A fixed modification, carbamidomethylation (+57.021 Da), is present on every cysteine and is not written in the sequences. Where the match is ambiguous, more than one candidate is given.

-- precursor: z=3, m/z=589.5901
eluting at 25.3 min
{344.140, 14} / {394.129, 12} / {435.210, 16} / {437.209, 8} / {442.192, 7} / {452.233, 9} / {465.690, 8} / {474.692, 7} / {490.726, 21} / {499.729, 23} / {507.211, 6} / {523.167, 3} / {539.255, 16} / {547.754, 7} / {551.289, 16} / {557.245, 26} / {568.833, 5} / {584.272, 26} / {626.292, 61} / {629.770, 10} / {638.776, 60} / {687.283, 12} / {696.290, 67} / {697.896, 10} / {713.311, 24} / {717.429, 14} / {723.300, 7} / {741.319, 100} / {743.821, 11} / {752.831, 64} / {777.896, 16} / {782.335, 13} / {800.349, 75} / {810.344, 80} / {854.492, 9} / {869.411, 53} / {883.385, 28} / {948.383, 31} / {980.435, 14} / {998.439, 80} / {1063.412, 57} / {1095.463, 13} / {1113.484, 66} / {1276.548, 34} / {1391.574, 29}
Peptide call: FDLDYDEKDSSYNR
Assignment confidence: 99%
Lower-ranked matches: none
Modified residues: none
Formula: C76H107N19O30
Calculated monoisotopic mass: 1765.7431 Da
Precursor mass error: +3.0 ppm
Backbone bonds with an ion: 10 of 13
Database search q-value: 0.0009
Measured neutral mass: 1765.748 Da
Cleavage: one end was not made by the enzyme
Order not shown by the fragments: S11-R14
Marked peaks: 435.210 is y7++, 490.726 is y8-H2O++, 499.729 is y8++, 507.211 is int. DLDY, 523.167 is int. DYDE, 539.255 is y4+, 557.245 is y9++, 626.292 is y5+, 629.770 is y10-H2O++, 638.776 is y10++, 687.283 is y11-H2O++, 696.290 is y11++, 723.300 is y6-H2O+, 741.319 is y6+, 743.821 is y12-H2O++, 752.831 is y12++, 810.344 is y13++, 869.411 is y7+, 980.435 is y8-H2O+, 1095.463 is y9-H2O+, 1113.484 is y9+, 1276.548 is y10+, 1391.574 is y11+

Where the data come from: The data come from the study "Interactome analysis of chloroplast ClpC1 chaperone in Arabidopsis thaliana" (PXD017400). Organism(s): Arabidopsis thaliana. Sample details: material: rosette leaf, StrepTactin affinity eluate. Digestion enzyme: trypsin. Instrument used: Q Exactive.